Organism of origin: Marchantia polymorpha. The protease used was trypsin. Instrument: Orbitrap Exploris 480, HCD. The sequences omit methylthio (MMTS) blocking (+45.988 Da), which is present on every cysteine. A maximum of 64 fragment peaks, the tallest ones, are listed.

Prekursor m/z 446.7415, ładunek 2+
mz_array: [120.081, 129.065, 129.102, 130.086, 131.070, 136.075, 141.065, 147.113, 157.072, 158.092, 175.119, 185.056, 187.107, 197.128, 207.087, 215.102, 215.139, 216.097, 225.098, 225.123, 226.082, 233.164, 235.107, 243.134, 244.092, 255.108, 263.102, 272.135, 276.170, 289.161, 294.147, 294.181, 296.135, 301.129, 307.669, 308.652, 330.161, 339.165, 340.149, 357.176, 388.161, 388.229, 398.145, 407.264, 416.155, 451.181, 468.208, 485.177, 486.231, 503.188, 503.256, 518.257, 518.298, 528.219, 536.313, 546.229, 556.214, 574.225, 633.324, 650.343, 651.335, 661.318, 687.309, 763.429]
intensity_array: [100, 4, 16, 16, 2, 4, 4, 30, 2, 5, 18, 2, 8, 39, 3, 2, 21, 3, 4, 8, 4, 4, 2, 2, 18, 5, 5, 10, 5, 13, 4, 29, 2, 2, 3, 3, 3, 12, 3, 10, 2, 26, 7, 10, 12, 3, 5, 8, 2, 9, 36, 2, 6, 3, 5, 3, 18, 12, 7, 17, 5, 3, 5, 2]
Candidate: ELNELFK
Certainty: secure
Formula: C41H65N9O13
Theoretical neutral mass: 891.4702 Da
Mass error: -1.9 ppm
Intensity explained: 51%
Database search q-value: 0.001
Precursor neutral mass: 891.468 Da
Interpreted peaks: imm F = 120.081, y1 = 147.113, y2 = 294.181, a2 = 215.139, int NE = 244.092, y5 = 650.343, y1-H2O = 129.102, y1-NH3 = 130.086, b3-H2O = 339.165, b3 = 357.176, y3 = 407.264, b2-H2O = 225.123, y5-NH3 = 633.324, y4-H2O = 518.298, b4-H2O = 468.208, y2-H2O = 276.170, int NE-H2O = 226.082, b3-NH3 = 340.149, int NE-CO = 216.097, b2 = 243.134, y6 = 763.429
Further peaks fit a co-eluting peptide: DYHSALFDVNR [z=3] - y1 = 175.119, y2 = 289.161, y3 = 388.229, b3 = 416.155, b4 = 503.188, y4 = 503.256, b5 = 574.225, b6 = 687.309